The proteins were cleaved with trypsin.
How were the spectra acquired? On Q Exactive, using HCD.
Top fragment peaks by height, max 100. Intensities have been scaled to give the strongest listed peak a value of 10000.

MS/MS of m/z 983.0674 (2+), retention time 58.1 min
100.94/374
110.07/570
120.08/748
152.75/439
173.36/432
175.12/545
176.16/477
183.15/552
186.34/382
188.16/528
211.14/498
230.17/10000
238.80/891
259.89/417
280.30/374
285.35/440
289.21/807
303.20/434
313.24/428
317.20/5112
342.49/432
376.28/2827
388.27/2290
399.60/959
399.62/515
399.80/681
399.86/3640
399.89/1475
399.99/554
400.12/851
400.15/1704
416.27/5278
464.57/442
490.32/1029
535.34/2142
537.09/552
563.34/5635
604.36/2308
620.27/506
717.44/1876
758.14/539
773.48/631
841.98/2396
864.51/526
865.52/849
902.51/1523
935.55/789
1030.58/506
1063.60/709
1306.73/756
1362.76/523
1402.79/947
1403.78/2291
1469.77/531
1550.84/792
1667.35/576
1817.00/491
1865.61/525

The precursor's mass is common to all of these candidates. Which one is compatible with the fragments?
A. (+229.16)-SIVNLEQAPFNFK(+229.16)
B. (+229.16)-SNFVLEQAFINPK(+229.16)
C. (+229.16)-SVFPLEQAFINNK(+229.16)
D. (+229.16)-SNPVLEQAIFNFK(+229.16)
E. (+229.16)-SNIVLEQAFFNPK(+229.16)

C, (+229.16)-SVFPLEQAFINNK(+229.16).

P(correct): 99%
Ion assignments:
376.28,y1
490.32,y2
604.36,y3
717.44,y4
864.51,y5
935.55,y6
1063.60,y7
1402.79,y10
317.20,b1
416.27,b2
563.34,b3
773.48,b5
902.51,b6
1030.58,b7
289.21,a1
388.27,a2
535.34,a3
183.15,int PL-CO
211.14,int PL
120.08,imm F
230.17,cleaved tag